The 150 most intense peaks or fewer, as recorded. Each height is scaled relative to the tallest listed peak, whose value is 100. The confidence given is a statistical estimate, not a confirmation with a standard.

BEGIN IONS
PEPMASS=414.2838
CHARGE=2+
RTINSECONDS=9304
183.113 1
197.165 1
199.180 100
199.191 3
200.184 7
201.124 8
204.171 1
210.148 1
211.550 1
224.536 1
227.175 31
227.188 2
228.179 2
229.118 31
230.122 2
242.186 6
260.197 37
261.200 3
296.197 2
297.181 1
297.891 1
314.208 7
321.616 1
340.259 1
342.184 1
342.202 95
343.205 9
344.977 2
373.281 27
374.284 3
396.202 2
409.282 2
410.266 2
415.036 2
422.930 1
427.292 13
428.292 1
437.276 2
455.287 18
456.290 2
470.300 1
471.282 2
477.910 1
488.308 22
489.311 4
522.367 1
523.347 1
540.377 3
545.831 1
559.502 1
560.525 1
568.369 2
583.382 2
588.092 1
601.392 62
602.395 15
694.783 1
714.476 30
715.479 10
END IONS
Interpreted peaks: 260.197 is y2+; 373.281 is y3+; 488.308 is y4+; 601.392 is y5+; 714.476 is y6+; 227.175 is b2+; 340.259 is b3+; 455.287 is b4+; 568.369 is b5+; 242.186 is y2-H2O+; 470.300 is y4-H2O+; 471.282 is y4-NH3+; 583.382 is y5-H2O+; 437.276 is b4-H2O+; 199.180 is a2+; 427.292 is a4+; 540.377 is a5+; 201.124 is int. LD-CO; 229.118 is int. LD; 342.202 is int. LLD; 200.184 is a2+ isotope; 228.179 is b2+ isotope; 230.122 is int. LD isotope; 261.200 is y2+ isotope; 343.205 is int. LLD isotope; 374.284 is y3+ isotope; 428.292 is a4+ isotope; 456.290 is b4+ isotope; 489.311 is y4+ isotope; 602.395 is y5+ isotope; 715.479 is y6+ isotope
Ranking:
1. LLLDLLK, firm, 99%
Explained intensity: 93%
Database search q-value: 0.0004
Protein match: Probable cytosol aminopeptidase (pepA, Q8KD74)
Protein positions: 495-501
Precursor neutral mass: 826.553 Da
Order taken from the database: L6-K7

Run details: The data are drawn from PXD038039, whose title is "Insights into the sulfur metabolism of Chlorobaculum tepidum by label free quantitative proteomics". Species sampled: Chlorobaculum tepidum TLS. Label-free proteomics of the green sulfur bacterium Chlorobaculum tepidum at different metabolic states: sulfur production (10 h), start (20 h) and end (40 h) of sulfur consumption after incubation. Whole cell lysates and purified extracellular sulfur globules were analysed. Lysis in S-TRAP buffer, TCEP/IAA, S-TRAP digestion, C18 desalting; nanoLC (C18, 45 min gradient for globules, 180 min for cells) on Orbitrap Fusion Lumos, DDA, HCD. The sample: material: whole cell lysate; time: 40 hours post incubation. Proteolytic enzyme: trypsin. For these spectra the fragmentation method was HCD.